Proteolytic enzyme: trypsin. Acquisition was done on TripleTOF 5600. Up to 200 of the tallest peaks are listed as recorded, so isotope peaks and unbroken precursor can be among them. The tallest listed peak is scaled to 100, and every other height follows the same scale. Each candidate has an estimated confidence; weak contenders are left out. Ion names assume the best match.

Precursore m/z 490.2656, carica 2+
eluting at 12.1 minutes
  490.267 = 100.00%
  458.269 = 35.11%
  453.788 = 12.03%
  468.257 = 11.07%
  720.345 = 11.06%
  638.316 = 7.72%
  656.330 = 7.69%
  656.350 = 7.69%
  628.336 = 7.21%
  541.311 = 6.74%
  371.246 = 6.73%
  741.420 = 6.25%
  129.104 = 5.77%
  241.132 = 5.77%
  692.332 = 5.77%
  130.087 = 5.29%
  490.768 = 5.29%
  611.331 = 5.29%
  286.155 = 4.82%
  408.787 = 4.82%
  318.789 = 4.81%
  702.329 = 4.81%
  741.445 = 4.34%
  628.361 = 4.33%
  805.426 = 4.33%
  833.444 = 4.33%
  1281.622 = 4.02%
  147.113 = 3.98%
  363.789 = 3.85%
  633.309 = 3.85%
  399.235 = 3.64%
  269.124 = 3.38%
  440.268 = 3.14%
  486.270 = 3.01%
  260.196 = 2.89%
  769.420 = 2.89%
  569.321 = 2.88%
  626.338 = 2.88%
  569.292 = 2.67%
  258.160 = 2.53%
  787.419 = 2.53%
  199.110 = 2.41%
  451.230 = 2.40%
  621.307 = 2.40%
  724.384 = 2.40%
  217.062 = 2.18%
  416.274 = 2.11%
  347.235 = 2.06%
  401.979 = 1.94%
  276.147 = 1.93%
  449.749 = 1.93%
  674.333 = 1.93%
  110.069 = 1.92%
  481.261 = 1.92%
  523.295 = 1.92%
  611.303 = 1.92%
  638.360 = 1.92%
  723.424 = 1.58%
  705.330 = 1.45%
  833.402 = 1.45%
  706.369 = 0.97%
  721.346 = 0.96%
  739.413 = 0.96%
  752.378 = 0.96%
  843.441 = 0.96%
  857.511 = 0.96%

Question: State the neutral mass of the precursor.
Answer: First m/z − 1.00728, then × 2: 978.517 Da.

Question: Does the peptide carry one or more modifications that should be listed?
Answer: Yes, this peptide carries oxidation on M5.

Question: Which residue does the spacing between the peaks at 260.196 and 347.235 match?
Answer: Taking the difference yields 87.039, in agreement with serine (S), residue mass 87.032.

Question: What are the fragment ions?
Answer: 147.113 is y1 +K | 260.196 is y2 +I | 347.235 is y3 +S | 286.155 is b2 +RE | 399.235 is b3 +I | 486.270 is b4 +S | 633.309 is b5 +M[Oxidation] | 720.345 is b6 +S | 833.402 is b7 +I | 129.104 is y1-H2O | 130.087 is y1-NH3 | 805.426 is y7-H2O | 269.124 is b2-NH3 | 468.257 is b4-H2O | 702.329 is b6-H2O | 769.420 is b7-CH4SO | 258.160 is a2 | 371.246 is a3 | 458.269 is parent-CH4SO^2 | 481.261 is parent-H2O^2 | 490.267 is parent^2 | 490.768 is parent^2 13C | 721.346 is b6 13C

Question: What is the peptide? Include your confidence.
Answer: REISM[Oxidation]SIK
Chance of being right: 99%

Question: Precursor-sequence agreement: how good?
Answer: The deviation from the calculated m/z of 490.2657 is -0.2 ppm.

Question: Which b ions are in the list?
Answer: b2, b3, b4, b5, b6 and b7.

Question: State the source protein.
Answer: Small ribosomal subunit protein uS13 (rpsM, P0A7T1, Escherichia coli), residues 71 to 78.